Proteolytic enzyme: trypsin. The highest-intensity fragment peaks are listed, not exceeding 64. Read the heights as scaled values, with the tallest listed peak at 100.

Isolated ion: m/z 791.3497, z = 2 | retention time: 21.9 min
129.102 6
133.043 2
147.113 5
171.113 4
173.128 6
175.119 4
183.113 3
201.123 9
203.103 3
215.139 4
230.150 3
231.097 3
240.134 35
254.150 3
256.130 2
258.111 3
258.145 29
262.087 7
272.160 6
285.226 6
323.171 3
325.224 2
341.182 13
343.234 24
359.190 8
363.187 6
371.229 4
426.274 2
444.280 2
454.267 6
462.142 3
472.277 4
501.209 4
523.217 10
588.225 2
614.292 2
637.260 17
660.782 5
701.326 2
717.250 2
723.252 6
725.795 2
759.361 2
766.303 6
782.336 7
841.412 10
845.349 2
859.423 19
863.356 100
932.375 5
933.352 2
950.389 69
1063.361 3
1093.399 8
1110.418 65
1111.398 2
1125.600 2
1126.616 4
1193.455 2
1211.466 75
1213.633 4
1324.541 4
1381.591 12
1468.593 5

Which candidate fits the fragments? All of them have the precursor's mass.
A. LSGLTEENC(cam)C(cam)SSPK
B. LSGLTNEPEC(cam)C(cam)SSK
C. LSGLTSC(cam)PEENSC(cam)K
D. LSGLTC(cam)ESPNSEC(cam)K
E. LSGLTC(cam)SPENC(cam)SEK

Final answer: E, LSGLTC(cam)SPENC(cam)SEK. The counts of b and y ions that match are 10 for A, 10 for B, 13 for C, 13 for D and 15 for E.

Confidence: 99%
Peak identities: 147.11 (y1) | 363.19 (y3) | 523.22 (y4) | 637.26 (y5) | 766.30 (y6) | 863.36 (y7) | 950.39 (y8) | 1110.42 (y9) | 1211.47 (y10) | 1324.54 (y11) | 1468.59 (y13) | 201.12 (b2) | 258.15 (b3) | 371.23 (b4) | 472.28 (b5) | 129.10 (y1-H2O) | 845.35 (y7-H2O) | 932.38 (y8-H2O) | 933.35 (y8-NH3) | 1093.40 (y9-NH3) | 1193.46 (y10-H2O) | 725.80 (y13-H2O++) | 183.11 (b2-H2O) | 240.13 (b3-H2O) | 454.27 (b5-H2O) | 614.29 (b6-H2O) | 701.33 (b7-H2O) | 173.13 (a2) | 230.15 (a3) | 343.23 (a4) | 444.28 (a5) | 782.34 (p-H2O++) | 171.11 (int GL) | 215.14 (int LT) | 254.15 (int GLT-H2O) | 262.09 (int TC(cam)) | 272.16 (int GLT) | 359.19 (int SGLT) | 717.25 (int PENC(cam)SE) | 133.04 (Imm-C(cam))